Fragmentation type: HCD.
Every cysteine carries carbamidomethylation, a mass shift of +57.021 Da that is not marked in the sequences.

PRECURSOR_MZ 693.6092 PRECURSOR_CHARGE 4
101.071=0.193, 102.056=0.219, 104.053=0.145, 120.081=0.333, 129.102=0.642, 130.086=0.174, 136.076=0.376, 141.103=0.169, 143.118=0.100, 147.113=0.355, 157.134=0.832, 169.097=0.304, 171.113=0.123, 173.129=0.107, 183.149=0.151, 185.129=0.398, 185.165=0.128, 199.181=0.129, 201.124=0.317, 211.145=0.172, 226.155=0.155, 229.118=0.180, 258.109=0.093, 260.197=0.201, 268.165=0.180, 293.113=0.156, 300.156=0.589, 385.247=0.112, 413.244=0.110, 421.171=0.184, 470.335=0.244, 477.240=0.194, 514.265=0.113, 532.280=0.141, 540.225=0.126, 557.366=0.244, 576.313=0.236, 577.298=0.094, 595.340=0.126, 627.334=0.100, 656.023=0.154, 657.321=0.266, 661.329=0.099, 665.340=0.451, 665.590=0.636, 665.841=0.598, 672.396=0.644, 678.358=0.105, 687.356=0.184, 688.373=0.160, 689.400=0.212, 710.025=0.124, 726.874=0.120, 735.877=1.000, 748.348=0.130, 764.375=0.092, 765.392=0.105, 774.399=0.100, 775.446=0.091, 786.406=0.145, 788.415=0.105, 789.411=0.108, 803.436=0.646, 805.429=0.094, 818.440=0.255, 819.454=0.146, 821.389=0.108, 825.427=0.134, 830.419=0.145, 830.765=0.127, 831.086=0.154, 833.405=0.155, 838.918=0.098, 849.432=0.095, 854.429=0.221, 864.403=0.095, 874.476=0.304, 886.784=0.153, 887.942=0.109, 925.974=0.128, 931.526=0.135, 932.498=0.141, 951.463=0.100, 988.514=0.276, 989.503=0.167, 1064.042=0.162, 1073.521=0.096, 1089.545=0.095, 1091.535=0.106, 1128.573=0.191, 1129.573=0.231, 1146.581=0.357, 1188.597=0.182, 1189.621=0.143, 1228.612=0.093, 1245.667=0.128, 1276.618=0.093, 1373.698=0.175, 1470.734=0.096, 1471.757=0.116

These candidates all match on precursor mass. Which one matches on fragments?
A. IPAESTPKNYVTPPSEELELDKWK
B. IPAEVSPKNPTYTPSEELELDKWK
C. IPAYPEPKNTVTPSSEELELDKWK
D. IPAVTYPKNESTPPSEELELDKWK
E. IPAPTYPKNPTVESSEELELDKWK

Candidate D.

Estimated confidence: 99%
Explained peaks: {"Imm-E": 102.056, "y1-18": 129.102, "y1-17": 130.086, "Imm-Y": 136.076, "y1": 147.113, "a2": 183.149, "b2": 211.145, "internal-PAV": 268.165, "internal-PAVTY": 532.280, "y4": 576.313, "internal-PKNEST": 657.321, "y23(4+)": 665.340, "y23(4+) M+1": 665.590, "y23(4+) M+2": 665.841, "y11-18(2+)": 678.358, "y11(2+)": 687.356, "y5": 689.400, "y12-18(2+)": 726.874, "y12(2+)": 735.877, "y13(2+)": 786.406, "y6": 818.440, "y14-17(2+)": 821.389, "y21(3+)": 830.765, "y22(3+)": 854.429, "y23(3+)": 886.784, "y7": 931.526, "y16(2+)": 951.463, "y18(2+)": 1064.042, "b20-18(2+)": 1089.545, "y9": 1189.621, "y10": 1276.618, "y11": 1373.698, "y12": 1470.734}